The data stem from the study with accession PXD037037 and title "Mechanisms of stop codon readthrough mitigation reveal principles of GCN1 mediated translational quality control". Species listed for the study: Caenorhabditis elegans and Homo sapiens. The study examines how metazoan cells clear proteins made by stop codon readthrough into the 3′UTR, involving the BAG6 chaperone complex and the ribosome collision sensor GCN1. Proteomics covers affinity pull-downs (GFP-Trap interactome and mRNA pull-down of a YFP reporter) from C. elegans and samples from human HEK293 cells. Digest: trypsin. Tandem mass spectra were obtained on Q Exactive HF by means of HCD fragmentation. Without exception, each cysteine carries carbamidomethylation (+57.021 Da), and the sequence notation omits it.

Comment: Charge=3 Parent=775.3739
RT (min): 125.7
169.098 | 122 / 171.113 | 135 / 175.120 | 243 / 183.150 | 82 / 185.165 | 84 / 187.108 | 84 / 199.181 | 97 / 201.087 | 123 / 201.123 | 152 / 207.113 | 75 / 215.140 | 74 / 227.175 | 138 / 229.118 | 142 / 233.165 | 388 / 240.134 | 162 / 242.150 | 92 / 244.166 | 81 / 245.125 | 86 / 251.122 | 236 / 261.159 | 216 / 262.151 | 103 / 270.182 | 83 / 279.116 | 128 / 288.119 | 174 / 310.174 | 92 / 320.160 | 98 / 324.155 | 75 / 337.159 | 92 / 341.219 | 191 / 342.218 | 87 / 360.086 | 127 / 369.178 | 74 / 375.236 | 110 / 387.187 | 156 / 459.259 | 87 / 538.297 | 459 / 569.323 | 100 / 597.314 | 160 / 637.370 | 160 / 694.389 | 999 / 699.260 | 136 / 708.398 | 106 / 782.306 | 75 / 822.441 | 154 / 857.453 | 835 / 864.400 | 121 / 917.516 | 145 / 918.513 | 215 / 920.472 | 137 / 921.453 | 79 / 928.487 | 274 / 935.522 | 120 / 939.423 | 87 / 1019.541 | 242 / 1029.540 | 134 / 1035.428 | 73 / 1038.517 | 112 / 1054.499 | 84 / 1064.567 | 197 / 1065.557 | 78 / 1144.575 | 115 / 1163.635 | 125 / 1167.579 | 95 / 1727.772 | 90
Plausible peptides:
1. LFAQHPPEVCDTAYGVYLSR selected as M+1 (confidence 0.25)
Explained peaks: y1 (175.120), y2 (262.151), y3 (375.236), y4 (538.297), y5 (637.370), y6 (694.389), y7 (857.453), y8 (928.487), y9 (1029.540), y10 (1144.575), b2 (261.159), b5 (597.314), b8 (920.472), b9 (1019.541), y2-NH3 (245.125), a2 (233.165), a5 (569.323), int(LS) (201.123), int(EV) (229.118), int(DTA) (288.119), int(YGV) (320.160), int(PPE) (324.155)